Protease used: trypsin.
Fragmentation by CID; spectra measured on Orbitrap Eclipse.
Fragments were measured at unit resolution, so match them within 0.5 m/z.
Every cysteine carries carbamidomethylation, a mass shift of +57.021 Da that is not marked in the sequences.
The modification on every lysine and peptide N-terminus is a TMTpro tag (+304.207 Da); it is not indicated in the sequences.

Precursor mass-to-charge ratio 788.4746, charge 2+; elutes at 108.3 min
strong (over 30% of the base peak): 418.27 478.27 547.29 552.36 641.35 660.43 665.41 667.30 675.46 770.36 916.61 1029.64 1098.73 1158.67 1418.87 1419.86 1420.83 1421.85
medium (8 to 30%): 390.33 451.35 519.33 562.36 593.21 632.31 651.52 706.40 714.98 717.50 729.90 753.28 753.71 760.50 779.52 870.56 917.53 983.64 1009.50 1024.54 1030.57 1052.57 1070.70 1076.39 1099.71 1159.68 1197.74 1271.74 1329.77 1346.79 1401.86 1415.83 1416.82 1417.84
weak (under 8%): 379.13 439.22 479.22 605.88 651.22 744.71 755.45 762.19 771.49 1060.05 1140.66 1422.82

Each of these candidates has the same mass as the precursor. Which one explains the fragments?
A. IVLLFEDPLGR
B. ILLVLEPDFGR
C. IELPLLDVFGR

Answer: C
Count of matched b and y ions: 4 for A, 5 for B and 15 for C.

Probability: 99%
Marked peaks: b7 = 1098.73, y4 = 478.27, y10 = 1158.67, y8 = 916.61, b3 = 660.43, b2 = 547.29, y9 = 1029.64, b1 = 418.27, prec-H2O(2+) = 779.52, y10 isotope = 1159.68, b6 = 983.64, b8 = 1197.74, a1 = 390.33, b7 isotope = 1099.71, a2 = 519.33, a3 = 632.31, b5 = 870.56, b10 = 1401.86, y8 isotope = 917.53, a7 = 1070.70, y5 = 593.21, y6 = 706.40, y9 isotope = 1030.57, y4 isotope = 479.22, y3 = 379.13, y10-H2O = 1140.66